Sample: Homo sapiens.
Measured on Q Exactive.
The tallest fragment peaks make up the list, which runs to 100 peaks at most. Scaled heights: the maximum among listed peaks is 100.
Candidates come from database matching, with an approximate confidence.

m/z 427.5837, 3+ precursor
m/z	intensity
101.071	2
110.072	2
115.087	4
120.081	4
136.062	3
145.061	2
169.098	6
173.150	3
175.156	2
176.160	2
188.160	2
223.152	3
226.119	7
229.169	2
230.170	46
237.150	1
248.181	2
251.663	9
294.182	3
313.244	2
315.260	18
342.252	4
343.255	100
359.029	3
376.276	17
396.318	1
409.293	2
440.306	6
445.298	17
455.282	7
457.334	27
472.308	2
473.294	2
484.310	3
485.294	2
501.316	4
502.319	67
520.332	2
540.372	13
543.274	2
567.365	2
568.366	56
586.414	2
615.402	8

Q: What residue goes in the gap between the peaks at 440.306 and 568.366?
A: The peaks are 128.060 apart, matching glutamine (Q) with residue mass 128.059.

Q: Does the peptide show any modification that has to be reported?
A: Yes, the following: a TMT 6/10/11-plex tag on the N-terminus, phosphorylation on S6 and a TMT 6/10/11-plex tag on K7.

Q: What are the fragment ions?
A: y1 at 376.276, y2 at 543.274, b1 at 343.255, b2 at 440.306, b3 at 568.366, y2-H3PO4 at 445.298, y2-H3PO4 2+ at 223.152, y3-H3PO4 at 502.319, y3-H3PO4 2+ at 251.663, y4-H3PO4 at 615.402, a1 at 315.260, a3 at 540.372, internal PQ at 226.119, imm Q at 101.071, tag ion at 230.170

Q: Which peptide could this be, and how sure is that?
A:
#1 (tmt)-LPQIGS(ph)K(tmt): 0.99

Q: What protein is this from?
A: Ubiquitin carboxyl-terminal hydrolase 6 (USP6, P35125), residues 1209 to 1215; the same sequence is also encoded elsewhere (other genes: 1).

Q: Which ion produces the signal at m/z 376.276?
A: The signal at m/z 376.276 is annotated y1: the last residue (K), charge 1+.